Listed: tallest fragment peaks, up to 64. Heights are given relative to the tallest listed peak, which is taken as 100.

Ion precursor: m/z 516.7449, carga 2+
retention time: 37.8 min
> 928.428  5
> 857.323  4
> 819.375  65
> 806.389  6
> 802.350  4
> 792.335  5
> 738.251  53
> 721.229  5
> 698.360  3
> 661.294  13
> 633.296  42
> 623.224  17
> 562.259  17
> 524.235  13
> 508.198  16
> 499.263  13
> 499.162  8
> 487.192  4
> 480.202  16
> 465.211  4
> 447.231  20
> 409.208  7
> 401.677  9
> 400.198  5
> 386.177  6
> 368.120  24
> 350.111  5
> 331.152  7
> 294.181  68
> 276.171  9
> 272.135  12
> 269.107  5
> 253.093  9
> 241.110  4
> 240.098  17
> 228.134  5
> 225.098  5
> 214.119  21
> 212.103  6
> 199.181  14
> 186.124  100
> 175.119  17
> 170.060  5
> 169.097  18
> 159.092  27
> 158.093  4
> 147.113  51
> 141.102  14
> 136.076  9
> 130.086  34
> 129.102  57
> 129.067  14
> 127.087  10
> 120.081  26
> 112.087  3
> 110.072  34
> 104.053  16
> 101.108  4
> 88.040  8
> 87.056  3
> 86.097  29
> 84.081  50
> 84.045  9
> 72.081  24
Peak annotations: 175.119 (y1 +R), 447.231 (y4 +NTG), 562.259 (y5 +D), 633.296 (y6 +A), 819.375 (y7 +W), 214.119 (b2 +NV), 400.198 (b3 +W), 158.093 (y1-NH3), 802.350 (y7-NH3), 401.677 (y7-NH3^2), 87.056 (a1), 186.124 (a2), 487.192 (WADN internal), 72.081 (V immonium), 88.040 (D immonium), 112.087 (R-NH3 immonium), 159.092 (W immonium)
Peptide call: NVWADNTGR, secure
Modified residues: none; Molecular formula: C43H65N15O15; Theoretical neutral mass: 1031.4785 Da; Intensity explained: 33%; Bonds covered: 5 of 8; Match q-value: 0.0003; Source protein: Uncharacterized protein (PBR_1730, D8DW09); Observed mass: 1031.475 Da

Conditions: The sample analysed here came from Segatella baroniae B14. The proteins underwent trypsin digestion. Fragmentation by HCD; spectra measured on Q Exactive HF.